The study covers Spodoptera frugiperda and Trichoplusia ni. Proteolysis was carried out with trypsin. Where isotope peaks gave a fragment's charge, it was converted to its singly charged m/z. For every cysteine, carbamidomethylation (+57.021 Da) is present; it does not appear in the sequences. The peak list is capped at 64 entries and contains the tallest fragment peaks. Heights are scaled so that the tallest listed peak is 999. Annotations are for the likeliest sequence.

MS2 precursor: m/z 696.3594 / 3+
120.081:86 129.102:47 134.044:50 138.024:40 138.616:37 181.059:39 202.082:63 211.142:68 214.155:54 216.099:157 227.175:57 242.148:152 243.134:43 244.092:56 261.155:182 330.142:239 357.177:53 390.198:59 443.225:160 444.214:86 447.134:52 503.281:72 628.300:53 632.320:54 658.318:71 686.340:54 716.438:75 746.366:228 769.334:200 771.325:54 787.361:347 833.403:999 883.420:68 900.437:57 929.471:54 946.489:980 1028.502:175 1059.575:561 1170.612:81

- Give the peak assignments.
  - 261.155: y2
- 390.198: y3
- 503.281: y4
- 632.320: y5
- 746.366: y6
- 833.403: y7
- 946.489: y8
- 1059.575: y9
- 202.082: b2
- 330.142: b3
- 443.225: b4
- 658.318: b6
- 787.361: b7
- 900.437: b8
- 1028.502: b9
- 129.102: y1-H2O
- 929.471: y8-NH3
- 1170.612: y10-NH3
- 769.334: b7-H2O
- 883.420: b8-NH3
- 214.155: internal-QI-CO
- 216.099: internal-SQ
- 227.175: internal-IL
- 242.148: internal-QI
- 243.134: internal-EL
- 244.092: internal-NE
- 357.177: internal-NEL

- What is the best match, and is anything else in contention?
    NSQINTELQILSNELENK, 99%

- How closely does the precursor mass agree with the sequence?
  Expected m/z 696.3587; deviation +1.0 ppm.

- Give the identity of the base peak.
  m/z 833.403 = y7; the last 7 residues (SNELENK), charge 1+.

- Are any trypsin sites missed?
  None.

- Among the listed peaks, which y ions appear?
  y2, y3, y4, y5, y6, y7, y8 and y9.